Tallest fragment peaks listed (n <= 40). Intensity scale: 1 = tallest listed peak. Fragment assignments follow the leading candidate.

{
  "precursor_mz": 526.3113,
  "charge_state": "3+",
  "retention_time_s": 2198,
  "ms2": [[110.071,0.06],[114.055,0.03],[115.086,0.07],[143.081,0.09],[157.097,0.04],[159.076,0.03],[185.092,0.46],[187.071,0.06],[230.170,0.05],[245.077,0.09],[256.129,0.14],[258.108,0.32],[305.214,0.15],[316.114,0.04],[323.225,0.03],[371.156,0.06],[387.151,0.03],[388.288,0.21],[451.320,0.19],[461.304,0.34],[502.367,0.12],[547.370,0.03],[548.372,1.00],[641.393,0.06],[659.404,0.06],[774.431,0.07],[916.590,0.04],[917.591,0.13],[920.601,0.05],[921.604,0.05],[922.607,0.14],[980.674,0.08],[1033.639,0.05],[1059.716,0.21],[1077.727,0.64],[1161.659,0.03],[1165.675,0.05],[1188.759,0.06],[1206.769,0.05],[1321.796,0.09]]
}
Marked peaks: y1 +K[TMTpro] 451.320; y2 +P 548.372; y3 +K[TMTpro] 980.674; y4 +P 1077.727; y5 +E 1206.769; y6 +D 1321.796; b1 +[Acetyl]-A 114.055; b2 +A 185.092; b3 +A 256.129; b4 +D 371.156; y4-H2O 1059.716; y5-H2O 1188.759; a2 157.097; internal AA-CO 115.086; internal AA 143.081; internal AD-CO 159.076; internal AD 187.071; internal DE 245.077; internal AAD 258.108; internal ADE 316.114; internal AADE 387.151; internal EPK[TMTpro]-H2O 641.393; internal EPK[TMTpro] 659.404; internal DEPK[TMTpro] 774.431; intact tag 305.214
Rank 1: [Acetyl]-AAADEPK[TMTpro]PK[TMTpro]
P(correct): 99%
Calculated mass: 1575.9118 Da; Explained intensity: 75%; Backbone bonds with an ion: 8 of 8; Organism: Rattus norvegicus; Residues the ladder does not order: none

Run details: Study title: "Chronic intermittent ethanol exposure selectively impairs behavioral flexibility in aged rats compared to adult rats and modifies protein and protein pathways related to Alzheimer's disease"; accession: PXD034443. In terms of species, the sample is from Rattus norvegicus. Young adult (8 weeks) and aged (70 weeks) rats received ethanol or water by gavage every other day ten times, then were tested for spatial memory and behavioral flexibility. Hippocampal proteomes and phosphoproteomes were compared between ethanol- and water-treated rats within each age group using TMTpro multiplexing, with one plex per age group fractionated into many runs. Experimental condition: material: hippocampus; time: young adult (8 weeks old at start); tmt mix: ethanol gavage and water gavage rats; fraction: 18. The protease used was trypsin. Instrument of acquisition: Q Exactive HF.